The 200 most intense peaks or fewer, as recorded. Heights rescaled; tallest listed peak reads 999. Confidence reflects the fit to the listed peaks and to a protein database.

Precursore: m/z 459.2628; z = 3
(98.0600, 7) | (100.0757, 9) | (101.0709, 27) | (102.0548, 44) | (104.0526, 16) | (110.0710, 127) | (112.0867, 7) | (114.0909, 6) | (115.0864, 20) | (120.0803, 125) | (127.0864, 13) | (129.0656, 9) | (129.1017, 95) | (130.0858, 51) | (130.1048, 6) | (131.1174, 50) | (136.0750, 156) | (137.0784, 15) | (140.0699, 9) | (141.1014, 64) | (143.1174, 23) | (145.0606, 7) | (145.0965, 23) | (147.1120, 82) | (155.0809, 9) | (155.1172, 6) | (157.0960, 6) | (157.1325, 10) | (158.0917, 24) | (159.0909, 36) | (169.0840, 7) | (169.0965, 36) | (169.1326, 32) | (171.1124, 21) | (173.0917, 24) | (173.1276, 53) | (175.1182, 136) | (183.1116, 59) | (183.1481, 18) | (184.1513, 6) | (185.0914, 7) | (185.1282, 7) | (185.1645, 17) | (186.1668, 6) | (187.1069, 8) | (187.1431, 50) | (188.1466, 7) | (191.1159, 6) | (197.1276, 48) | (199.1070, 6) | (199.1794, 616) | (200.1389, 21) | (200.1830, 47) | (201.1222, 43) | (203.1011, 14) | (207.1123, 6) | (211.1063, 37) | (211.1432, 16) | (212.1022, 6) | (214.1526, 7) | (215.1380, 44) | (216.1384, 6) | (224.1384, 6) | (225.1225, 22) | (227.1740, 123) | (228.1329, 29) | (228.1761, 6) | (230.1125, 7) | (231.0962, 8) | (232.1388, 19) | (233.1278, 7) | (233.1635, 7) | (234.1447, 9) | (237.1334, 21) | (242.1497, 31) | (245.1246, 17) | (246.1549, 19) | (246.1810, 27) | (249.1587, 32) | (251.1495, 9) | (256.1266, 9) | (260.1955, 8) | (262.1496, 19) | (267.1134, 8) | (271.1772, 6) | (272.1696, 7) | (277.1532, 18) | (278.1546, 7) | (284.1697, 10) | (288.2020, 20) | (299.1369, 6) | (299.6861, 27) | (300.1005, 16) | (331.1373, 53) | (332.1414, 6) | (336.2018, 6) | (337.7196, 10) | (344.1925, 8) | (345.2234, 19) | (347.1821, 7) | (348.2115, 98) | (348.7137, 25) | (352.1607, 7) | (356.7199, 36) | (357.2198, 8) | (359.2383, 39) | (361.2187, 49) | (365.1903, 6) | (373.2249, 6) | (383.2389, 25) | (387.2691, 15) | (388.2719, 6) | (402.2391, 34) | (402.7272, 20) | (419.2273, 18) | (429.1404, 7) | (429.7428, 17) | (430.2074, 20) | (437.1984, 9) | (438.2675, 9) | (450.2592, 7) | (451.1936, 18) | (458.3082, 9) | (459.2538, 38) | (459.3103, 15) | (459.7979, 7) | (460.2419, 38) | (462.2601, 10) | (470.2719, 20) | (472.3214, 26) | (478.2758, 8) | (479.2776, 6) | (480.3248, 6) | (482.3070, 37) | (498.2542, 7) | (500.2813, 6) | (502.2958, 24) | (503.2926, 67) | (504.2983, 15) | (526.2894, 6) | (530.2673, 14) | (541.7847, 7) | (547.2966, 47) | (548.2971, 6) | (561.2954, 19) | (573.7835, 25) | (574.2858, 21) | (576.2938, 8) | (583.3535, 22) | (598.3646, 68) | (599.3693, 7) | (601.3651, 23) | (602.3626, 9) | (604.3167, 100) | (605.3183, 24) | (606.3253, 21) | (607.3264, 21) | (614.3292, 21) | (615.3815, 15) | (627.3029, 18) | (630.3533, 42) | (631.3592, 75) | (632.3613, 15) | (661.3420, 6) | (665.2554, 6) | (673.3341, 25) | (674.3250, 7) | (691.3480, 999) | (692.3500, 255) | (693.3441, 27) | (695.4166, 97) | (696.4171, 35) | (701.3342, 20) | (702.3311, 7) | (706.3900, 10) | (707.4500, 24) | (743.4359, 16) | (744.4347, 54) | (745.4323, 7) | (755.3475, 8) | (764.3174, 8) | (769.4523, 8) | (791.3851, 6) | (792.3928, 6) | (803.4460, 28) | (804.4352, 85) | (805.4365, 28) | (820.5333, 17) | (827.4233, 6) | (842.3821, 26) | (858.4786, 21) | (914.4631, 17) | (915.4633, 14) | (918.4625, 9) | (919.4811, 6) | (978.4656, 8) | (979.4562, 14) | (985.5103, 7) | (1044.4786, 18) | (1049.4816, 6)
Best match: LQLYYPPTKPR (probable, 90%)
Modified residues: none
Precursor mass error: +0.4 ppm
Explained intensity: 13%
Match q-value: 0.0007
Measured neutral mass: 1374.767 Da
Order taken from the database: L1-Q2, L3-Y4, P7-K9
Explained peaks: 101.0709 imm. Q; 112.0867 imm. R-NH3; 136.0750 imm. Y; 137.0784 imm. Y 13C; 158.0917 y1-NH3; 175.1182 y1; 214.1526 a2; 224.1384 b2-H2O; 225.1225 b2-NH3; 242.1497 b2; 272.1696 y2; 299.6861 y5++; 348.2115 y6++; 348.7137 y6++ 13C; 383.2389 y3-NH3; 429.7428 y7++; 500.2813 b4-H2O; 598.3646 y5; 599.3693 y5 13C; 695.4166 y6; 696.4171 y6 13C; 858.4786 y7

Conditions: The sample comes from Mus musculus. Experimental condition: treatment: proximity labeling with Lamp1 bait. The protein sample was treated with trypsin for digestion. Spectra were acquired by HCD fragmentation; the instrument was Q Exactive.